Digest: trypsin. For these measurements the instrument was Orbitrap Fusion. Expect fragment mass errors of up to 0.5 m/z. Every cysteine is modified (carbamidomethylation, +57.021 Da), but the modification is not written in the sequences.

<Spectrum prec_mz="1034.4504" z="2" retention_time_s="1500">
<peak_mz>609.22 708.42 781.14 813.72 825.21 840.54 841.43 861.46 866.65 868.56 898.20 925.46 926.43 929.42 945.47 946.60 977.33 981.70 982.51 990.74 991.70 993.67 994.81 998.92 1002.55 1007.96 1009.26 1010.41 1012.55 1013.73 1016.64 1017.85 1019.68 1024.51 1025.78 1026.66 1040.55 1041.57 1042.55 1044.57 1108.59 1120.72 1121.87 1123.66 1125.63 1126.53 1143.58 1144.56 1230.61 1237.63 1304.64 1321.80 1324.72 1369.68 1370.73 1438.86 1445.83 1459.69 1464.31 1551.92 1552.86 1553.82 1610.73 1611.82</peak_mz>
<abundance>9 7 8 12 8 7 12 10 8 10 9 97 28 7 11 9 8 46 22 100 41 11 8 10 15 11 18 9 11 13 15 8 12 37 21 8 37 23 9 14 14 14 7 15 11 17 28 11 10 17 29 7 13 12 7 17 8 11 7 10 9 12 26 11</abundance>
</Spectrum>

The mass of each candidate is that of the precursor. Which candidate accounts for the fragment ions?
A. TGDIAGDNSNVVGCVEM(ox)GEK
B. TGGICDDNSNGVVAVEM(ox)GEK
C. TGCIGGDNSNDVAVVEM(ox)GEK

Candidate A, TGDIAGDNSNVVGCVEM(ox)GEK. The b and y ion matches total 17 for A, 6 for B and 4 for C.

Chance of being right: 99%
Peak assignments: 609.22: y5; 708.42: y6; 841.43: y16++; 868.56: y7; 898.20: y17++; 925.46: y8; 926.43: y8 iso1; 945.47: b10; 1024.51: y9; 1025.78: p-H2O++; 1044.57: b11; 1123.66: y10; 1125.63: b12-H2O; 1126.53: b12-NH3; 1143.58: b12; 1144.56: b12 iso1; 1237.63: y11; 1324.72: y12; 1459.69: b15; 1553.82: y14; 1610.73: y15; 1611.82: y15 iso1